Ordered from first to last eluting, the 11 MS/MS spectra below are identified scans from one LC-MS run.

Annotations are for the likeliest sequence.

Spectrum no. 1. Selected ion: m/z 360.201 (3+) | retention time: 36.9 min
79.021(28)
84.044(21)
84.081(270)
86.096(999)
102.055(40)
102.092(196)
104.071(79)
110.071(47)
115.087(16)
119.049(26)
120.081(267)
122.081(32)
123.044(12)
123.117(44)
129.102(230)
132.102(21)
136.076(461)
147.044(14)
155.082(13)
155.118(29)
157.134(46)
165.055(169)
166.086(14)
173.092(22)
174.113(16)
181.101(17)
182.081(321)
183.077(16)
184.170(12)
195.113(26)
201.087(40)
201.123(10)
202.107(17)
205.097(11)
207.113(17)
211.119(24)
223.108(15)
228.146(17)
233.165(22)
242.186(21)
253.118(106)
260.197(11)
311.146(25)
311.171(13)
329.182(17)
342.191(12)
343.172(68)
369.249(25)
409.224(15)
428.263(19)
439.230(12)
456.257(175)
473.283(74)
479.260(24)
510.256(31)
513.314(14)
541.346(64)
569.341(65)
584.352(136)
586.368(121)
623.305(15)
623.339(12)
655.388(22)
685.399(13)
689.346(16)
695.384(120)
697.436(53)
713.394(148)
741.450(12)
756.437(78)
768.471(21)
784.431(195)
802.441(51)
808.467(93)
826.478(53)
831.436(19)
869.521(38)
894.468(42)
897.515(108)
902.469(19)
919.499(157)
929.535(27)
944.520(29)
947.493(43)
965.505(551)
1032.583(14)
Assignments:
y1+: 182.081
y2+: 253.118
y4+: 510.256
y5+: 623.339
y7+: 894.468
y8+: 965.505
b4+: 456.257
b5+: 569.341
b6+: 697.436
b7+: 826.478
b8+: 897.515
y8-H2O+: 947.493
b4-NH3+: 439.230
b7-H2O+: 808.467
a2+: 157.134
a4+: 428.263
a5+: 541.346
a8+: 869.521
int EA-CO: 173.092
int EA-H2O: 183.077
int EA: 201.087
int AR: 228.146
int LK: 242.186
int KEA-H2O: 311.171
int KEA: 329.182
int ARD: 343.172
int RDLK: 513.314
immonium E-H2O: 84.044
immonium K-NH3: 84.081
immonium L/I: 86.096
immonium E: 102.055
immonium Y: 136.076
Interpretation: LARDLKEAY, 99%
Theoretical neutral mass: 1077.5819 Da; Backbone bonds with an ion: 7 of 8; Neutral mass: 1077.581 Da

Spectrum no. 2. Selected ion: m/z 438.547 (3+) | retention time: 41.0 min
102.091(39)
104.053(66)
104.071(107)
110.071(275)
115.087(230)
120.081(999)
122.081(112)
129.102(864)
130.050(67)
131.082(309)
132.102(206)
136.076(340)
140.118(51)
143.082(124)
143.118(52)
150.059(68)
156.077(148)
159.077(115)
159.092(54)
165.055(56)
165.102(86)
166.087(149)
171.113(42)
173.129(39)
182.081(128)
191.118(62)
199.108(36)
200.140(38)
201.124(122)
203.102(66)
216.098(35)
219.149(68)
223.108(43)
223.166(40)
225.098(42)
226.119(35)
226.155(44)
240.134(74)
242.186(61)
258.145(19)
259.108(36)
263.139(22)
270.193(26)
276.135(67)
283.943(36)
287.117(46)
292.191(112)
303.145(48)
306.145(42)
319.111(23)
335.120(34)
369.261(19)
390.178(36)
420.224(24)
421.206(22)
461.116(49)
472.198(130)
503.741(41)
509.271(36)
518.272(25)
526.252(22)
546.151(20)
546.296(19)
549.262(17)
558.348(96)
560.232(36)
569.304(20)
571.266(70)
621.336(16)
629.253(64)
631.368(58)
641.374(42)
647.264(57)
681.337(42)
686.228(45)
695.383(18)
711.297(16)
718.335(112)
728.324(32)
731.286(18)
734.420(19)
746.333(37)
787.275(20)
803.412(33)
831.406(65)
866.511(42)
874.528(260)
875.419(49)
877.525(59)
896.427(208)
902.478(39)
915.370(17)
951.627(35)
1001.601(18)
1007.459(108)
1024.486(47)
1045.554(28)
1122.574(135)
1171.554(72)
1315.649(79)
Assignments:
y1+: 166.087
y2+: 303.145
y3+: 390.178
y4+: 518.272
y5+: 681.337
y7+: 896.427
y8+: 1024.486
y9+: 1171.554
b2+: 143.082
y8-NH3+: 1007.459
y8-H2O++: 503.741
a2+: 115.087
int QYK: 420.224
immonium H: 110.071
immonium F: 120.081
immonium Y: 136.076
Interpretation: AAFQSQYKSHF, 99%
Theoretical neutral mass: 1312.6200 Da; Backbone bonds with an ion: 8 of 10; Neutral mass: 1312.619 Da

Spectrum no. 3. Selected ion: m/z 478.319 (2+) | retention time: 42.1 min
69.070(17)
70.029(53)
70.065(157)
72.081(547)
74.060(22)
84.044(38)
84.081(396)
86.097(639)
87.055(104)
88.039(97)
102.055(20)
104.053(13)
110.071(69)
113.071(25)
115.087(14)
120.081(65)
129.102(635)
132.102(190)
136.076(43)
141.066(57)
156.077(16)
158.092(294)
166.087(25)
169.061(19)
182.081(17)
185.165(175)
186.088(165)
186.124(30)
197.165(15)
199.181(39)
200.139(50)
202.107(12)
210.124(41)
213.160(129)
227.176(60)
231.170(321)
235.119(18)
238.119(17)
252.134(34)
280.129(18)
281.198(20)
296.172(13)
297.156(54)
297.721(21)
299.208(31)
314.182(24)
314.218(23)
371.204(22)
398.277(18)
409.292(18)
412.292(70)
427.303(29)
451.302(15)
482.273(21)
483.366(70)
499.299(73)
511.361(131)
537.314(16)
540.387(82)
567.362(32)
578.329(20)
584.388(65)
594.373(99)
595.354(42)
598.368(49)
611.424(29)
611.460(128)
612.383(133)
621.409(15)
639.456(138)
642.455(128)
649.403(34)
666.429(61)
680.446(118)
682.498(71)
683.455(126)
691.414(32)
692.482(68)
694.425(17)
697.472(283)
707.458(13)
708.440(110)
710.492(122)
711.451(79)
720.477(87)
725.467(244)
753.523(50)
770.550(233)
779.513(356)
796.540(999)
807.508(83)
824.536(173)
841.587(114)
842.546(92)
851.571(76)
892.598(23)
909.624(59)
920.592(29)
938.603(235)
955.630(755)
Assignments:
y1+: 132.102
y2+: 231.170
y6+: 642.455
y7+: 770.550
y8+: 841.587
b2+: 186.088
b3+: 314.182
b4+: 371.204
b5+: 499.299
b6+: 612.383
b7+: 725.467
b8+: 824.536
y2-H2O+: 213.160
y7-NH3+: 753.523
b2-NH3+: 169.061
b3-H2O+: 296.172
b3-NH3+: 297.156
b5-NH3+: 482.273
b6-H2O+: 594.373
b6-NH3+: 595.354
b7-H2O+: 707.458
b7-NH3+: 708.440
b8-NH3+: 807.508
a1+: 87.055
a2+: 158.092
a6+: 584.388
a7+: 697.472
a8+: 796.540
prec+: 955.630
int GKI: 299.208
int KGK: 314.218
int GKIL: 412.292
int KGKI: 427.303
immonium V: 72.081
immonium K-NH3: 84.081
immonium L/I: 86.097
Interpretation: NAKGKILVL, 99%
Theoretical neutral mass: 954.6226 Da; Backbone bonds with an ion: 8 of 8; Neutral mass: 954.623 Da

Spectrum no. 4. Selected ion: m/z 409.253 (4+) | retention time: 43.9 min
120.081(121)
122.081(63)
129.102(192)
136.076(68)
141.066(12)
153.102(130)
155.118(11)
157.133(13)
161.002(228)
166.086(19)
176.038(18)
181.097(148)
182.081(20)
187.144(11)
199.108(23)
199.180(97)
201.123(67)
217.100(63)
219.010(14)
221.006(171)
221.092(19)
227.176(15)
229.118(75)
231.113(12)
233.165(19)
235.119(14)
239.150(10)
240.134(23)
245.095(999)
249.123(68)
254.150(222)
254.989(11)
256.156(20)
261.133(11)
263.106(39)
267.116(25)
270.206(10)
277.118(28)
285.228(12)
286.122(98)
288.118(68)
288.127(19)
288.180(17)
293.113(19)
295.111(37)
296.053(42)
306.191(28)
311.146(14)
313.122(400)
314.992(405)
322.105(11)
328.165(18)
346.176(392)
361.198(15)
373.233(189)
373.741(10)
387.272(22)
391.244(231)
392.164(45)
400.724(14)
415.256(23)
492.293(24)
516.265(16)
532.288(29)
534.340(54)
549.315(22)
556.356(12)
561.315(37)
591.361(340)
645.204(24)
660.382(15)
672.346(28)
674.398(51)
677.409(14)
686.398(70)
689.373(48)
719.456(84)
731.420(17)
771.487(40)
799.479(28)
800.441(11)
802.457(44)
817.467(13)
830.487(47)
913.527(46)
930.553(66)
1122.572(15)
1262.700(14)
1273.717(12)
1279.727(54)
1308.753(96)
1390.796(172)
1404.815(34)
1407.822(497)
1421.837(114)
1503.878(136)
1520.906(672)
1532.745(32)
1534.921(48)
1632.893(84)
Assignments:
y3+: 387.272
y4+: 534.340
y5+: 591.361
y6+: 719.456
y10+: 1279.727
y11+: 1407.822
y12+: 1520.906
b2+: 227.176
y7-NH3+: 830.487
y10-NH3+: 1262.700
y11-NH3+: 1390.796
y12-NH3+: 1503.878
a2+: 199.180
int GFR: 361.198
int KRFE: 561.315
immonium F: 120.081
Interpretation: IIKRFEQKGFRLV, 99%
Theoretical neutral mass: 1632.9828 Da; Backbone bonds with an ion: 7 of 12; Neutral mass: 1632.983 Da

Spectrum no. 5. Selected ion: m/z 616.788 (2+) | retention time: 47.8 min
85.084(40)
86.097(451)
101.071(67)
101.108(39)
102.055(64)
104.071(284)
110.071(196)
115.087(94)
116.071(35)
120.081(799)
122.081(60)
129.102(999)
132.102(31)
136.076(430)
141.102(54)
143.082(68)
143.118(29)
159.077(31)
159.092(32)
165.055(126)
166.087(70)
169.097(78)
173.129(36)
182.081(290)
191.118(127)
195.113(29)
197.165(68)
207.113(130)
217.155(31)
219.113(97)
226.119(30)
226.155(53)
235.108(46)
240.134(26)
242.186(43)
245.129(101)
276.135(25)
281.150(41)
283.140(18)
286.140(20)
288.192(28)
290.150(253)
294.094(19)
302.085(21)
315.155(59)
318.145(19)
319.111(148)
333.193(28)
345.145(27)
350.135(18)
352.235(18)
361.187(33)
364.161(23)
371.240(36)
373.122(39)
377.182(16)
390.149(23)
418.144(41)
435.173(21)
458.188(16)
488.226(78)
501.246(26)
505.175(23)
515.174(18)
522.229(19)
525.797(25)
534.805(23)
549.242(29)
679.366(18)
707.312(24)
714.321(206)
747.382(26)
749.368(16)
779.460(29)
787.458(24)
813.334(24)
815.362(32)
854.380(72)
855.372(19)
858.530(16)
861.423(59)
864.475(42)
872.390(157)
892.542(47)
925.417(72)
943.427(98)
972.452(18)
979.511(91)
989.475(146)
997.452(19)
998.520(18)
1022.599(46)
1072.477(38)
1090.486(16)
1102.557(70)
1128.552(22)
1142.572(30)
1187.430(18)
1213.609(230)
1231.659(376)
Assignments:
y1+: 166.087
y4+: 488.226
y6+: 714.321
y7+: 815.362
y8+: 872.390
y9+: 943.427
y10+: 1090.486
b2+: 143.082
b3+: 290.150
b4+: 361.187
y2-H2O+: 276.135
y8-H2O+: 854.380
y9-H2O+: 925.417
y10-H2O+: 1072.477
b6-H2O+: 501.246
a2+: 115.087
a4+: 333.193
int PEH: 364.161
int FAGT: 377.182
int PEHGQ: 549.242
immonium Q: 101.071
immonium E: 102.055
immonium H: 110.071
immonium F: 120.081
Interpretation: AAFAGTPEHGQF, 99%
Theoretical neutral mass: 1231.5622 Da; Backbone bonds with an ion: 7 of 11; Neutral mass: 1231.561 Da

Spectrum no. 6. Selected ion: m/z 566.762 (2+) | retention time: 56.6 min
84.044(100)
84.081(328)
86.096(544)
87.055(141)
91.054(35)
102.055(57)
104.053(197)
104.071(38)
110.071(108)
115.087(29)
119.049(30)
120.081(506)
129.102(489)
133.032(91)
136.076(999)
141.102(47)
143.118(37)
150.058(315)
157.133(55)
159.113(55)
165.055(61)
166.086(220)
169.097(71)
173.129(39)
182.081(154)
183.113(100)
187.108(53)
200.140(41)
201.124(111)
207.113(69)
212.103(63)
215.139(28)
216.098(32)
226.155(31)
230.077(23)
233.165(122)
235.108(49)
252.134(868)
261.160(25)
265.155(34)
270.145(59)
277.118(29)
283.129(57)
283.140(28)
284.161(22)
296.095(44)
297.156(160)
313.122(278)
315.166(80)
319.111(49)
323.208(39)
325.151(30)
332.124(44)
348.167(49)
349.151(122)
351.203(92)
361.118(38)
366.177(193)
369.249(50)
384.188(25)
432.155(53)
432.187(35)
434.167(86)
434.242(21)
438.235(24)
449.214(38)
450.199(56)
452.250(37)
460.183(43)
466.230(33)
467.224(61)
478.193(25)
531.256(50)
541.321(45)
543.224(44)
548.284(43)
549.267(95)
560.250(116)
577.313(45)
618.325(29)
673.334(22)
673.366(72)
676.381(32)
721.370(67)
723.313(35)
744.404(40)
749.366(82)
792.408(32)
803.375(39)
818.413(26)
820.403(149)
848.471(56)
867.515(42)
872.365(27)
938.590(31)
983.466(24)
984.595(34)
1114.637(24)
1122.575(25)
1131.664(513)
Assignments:
y1+: 150.058
y2+: 313.122
y7+: 872.365
b2+: 261.160
b5+: 618.325
b6+: 749.366
b7+: 820.403
b8+: 983.466
b6-H2O++: 366.177
b7-NH3+: 803.375
a2+: 233.165
a6+: 721.370
a7+: 792.408
int DNM: 361.118
int DNMA: 432.155
immonium K-NH3: 84.081
immonium L/I: 86.096
immonium N: 87.055
immonium M: 104.053
immonium F: 120.081
immonium Y: 136.076
Interpretation: FLKDNMAYM, 98%
Theoretical neutral mass: 1131.5093 Da; Backbone bonds with an ion: 5 of 8; Neutral mass: 1131.509 Da

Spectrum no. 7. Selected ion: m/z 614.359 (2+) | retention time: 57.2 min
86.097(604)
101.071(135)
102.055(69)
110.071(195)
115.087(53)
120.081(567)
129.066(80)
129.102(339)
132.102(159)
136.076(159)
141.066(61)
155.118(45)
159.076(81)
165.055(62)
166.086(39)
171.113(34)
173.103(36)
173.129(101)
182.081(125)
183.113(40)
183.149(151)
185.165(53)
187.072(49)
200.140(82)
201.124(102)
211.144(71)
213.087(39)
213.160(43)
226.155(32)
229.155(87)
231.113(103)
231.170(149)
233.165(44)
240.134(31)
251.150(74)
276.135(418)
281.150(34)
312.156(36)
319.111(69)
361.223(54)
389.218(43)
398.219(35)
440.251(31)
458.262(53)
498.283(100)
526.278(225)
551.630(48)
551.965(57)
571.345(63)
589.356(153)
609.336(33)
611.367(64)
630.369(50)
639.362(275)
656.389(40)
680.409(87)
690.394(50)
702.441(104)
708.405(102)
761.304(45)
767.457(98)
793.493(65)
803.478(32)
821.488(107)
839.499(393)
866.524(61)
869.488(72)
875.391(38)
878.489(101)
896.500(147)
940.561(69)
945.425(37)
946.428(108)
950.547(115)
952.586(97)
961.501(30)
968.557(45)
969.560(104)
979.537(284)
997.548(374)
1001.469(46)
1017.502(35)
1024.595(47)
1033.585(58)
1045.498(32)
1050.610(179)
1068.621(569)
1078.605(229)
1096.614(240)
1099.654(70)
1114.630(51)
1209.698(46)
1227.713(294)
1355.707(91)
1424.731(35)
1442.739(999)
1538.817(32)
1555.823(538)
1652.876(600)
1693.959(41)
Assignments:
y1+: 132.102
y2+: 231.170
y5+: 589.356
y6+: 702.441
y7+: 839.499
y8+: 952.586
y9+: 1099.654
b2+: 129.066
b3+: 276.135
b4+: 389.218
b5+: 526.278
b6+: 639.362
b7+: 767.457
b8+: 896.500
b9+: 997.548
b10+: 1096.614
y2-H2O+: 213.160
y5-H2O+: 571.345
y7-H2O+: 821.488
b8-H2O+: 878.489
b9-H2O+: 979.537
b10-H2O+: 1078.605
a2+: 101.071
a4+: 361.223
a5+: 498.283
a6+: 611.367
a10+: 1068.621
prec+: 1227.713
int TV-CO: 173.129
int TV-H2O: 183.113
int TV: 201.124
int LH: 251.150
int FLH: 398.219
int KETV: 458.262
immonium L/I: 86.097
immonium E: 102.055
immonium H: 110.071
immonium F: 120.081
Interpretation: GAFLHIKETVL, 99%
Theoretical neutral mass: 1226.7023 Da; Backbone bonds with an ion: 9 of 10; Neutral mass: 1226.703 Da
Likely co-fragmented peptide: GEPLSYTRFSLARQVD (3+, m/z 613.65): b2+ 187.072, y11+ 1355.707, y12+ 1442.739, y13+ 1555.823, y14+ 1652.876

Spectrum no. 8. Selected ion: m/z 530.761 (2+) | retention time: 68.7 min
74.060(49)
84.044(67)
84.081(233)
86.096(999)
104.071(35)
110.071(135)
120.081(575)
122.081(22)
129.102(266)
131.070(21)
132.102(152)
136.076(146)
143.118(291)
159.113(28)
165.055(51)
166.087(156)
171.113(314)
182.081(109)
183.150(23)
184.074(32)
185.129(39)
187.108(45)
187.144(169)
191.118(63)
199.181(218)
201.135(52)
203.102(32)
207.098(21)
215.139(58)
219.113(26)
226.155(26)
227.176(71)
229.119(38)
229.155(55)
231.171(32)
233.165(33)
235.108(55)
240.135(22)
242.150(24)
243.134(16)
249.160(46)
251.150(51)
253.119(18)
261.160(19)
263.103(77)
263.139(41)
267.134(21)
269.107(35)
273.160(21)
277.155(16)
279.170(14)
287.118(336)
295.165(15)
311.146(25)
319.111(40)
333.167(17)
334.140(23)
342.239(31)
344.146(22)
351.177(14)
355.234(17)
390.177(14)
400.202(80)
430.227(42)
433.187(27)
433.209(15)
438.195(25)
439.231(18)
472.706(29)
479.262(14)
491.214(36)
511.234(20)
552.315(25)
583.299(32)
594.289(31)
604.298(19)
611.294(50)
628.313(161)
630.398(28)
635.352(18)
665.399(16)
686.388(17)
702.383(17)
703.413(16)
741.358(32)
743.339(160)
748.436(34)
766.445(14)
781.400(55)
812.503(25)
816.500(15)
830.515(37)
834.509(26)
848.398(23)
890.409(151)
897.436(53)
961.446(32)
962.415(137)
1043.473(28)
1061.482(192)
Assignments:
y2+: 287.118
y3+: 400.202
y5+: 628.313
y6+: 743.339
y7+: 890.409
y8+: 961.446
b2+: 171.113
b4+: 433.209
y2-H2O+: 269.107
y4-H2O+: 511.234
a2+: 143.118
int AF-CO: 191.118
int EI-CO: 215.139
int AF: 219.113
int VE: 229.119
int FD-CO: 235.108
int EI: 243.134
int IH: 251.150
int FD: 263.103
int AFD: 334.140
int DVE: 344.146
int VEIH: 479.262
int FDVE: 491.214
immonium E-H2O: 84.044
immonium L/I: 86.096
immonium H: 110.071
immonium F: 120.081
Interpretation: VAFDVEIHM, 99%
Theoretical neutral mass: 1059.5059 Da; Backbone bonds with an ion: 6 of 8; Neutral mass: 1059.507 Da
Likely co-fragmented peptide: LIQKFISVL (2+, m/z 530.84): y1+ 132.102, b2+ 227.176, y2+ 231.171, b3+ 355.234, b5+ 630.398, b7+ 830.515, y7+ 834.509

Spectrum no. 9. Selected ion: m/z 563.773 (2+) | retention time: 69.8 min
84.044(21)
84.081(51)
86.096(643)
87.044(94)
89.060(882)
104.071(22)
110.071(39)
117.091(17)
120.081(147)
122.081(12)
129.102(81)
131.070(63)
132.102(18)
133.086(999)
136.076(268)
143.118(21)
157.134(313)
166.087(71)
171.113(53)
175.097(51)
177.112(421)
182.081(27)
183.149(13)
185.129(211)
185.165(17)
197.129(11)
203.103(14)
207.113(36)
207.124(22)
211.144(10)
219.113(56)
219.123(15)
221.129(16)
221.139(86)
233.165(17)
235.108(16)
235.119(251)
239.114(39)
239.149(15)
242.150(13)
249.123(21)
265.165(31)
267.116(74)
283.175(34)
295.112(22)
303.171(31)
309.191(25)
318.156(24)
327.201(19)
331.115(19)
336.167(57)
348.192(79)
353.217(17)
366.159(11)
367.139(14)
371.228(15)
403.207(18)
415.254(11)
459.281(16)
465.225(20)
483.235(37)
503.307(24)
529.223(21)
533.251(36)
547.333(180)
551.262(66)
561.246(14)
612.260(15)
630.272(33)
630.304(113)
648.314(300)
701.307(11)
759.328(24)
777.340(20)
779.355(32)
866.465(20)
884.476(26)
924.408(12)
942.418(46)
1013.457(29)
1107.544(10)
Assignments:
y1+: 166.087
y4+: 551.262
y5+: 648.314
y6+: 779.355
y7+: 942.418
y8+: 1013.457
b2+: 185.129
b3+: 348.192
y4-H2O+: 533.251
y5-H2O+: 630.304
y7-H2O+: 924.408
a2+: 157.134
int PHT-H2O: 318.156
int PHT: 336.167
int MPH: 366.159
int PHTF: 483.235
int YMPH: 529.223
immonium L/I: 86.096
immonium H: 110.071
immonium F: 120.081
immonium Y: 136.076
Interpretation: LAYMPHTFF, 99%
Theoretical neutral mass: 1125.5317 Da; Backbone bonds with an ion: 6 of 8; Neutral mass: 1125.531 Da

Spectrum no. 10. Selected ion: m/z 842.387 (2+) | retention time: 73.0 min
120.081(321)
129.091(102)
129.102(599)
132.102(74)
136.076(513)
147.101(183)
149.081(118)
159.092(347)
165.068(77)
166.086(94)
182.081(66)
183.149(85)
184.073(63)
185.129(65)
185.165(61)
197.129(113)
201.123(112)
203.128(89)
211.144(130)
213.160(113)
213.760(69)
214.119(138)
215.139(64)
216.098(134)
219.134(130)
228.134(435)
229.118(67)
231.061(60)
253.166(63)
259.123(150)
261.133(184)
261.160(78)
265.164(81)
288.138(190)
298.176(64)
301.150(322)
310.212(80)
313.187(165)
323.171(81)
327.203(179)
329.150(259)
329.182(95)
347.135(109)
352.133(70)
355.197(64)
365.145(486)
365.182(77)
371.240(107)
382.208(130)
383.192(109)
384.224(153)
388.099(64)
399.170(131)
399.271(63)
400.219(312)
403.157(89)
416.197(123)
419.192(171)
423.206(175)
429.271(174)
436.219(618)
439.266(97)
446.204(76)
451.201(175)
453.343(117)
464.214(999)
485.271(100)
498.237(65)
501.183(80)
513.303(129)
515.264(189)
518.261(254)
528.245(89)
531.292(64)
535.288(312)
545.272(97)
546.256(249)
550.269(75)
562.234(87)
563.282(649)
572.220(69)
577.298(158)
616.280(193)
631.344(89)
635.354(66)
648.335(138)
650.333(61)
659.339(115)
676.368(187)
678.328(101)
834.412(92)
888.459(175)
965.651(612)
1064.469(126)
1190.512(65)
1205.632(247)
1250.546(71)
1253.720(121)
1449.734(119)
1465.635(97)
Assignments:
y2+: 219.134
b4+: 485.271
b5+: 648.335
b6+: 834.412
b8+: 1064.469
b9+: 1250.546
b11+: 1465.635
y2-H2O+: 201.123
y3-H2O+: 329.182
immonium Y: 136.076
immonium W: 159.092
Interpretation: KNEIYWDDWSQLS, 90%
Theoretical neutral mass: 1682.7577 Da; Backbone bonds with an ion: 6 of 12; Neutral mass: 1682.759 Da

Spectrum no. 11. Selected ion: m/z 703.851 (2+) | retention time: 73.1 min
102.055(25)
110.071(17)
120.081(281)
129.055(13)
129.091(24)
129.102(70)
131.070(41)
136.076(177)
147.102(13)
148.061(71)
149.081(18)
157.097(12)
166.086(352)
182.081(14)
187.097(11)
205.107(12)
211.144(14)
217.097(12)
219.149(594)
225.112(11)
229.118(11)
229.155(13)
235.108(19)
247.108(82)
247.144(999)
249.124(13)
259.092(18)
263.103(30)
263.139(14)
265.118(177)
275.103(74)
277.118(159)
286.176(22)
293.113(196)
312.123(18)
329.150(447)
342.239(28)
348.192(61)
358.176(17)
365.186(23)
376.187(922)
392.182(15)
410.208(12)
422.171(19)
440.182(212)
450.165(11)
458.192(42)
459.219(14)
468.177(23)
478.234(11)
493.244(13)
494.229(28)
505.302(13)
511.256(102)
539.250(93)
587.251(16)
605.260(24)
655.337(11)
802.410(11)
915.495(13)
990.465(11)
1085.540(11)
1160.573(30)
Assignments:
y1+: 148.061
y6+: 655.337
y7+: 802.410
y8+: 915.495
b2+: 263.103
b8+: 990.465
b10+: 1160.573
y2-H2O+: 229.118
b9-H2O+: 1085.540
a2+: 235.108
immonium E: 102.055
immonium H: 110.071
immonium F: 120.081
Interpretation: FDTQLFHTIGVE, 90%
Theoretical neutral mass: 1405.6878 Da; Backbone bonds with an ion: 7 of 11; Neutral mass: 1405.687 Da

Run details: The study's record names Homo sapiens and Human immunodeficiency virus 1. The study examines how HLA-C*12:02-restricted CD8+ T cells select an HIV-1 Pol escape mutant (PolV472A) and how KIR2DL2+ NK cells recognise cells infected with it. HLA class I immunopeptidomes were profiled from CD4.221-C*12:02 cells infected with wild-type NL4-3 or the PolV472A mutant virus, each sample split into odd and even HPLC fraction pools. The peptides under study were measured in the absence of a protease digestion step. Instrument: Q Exactive HF.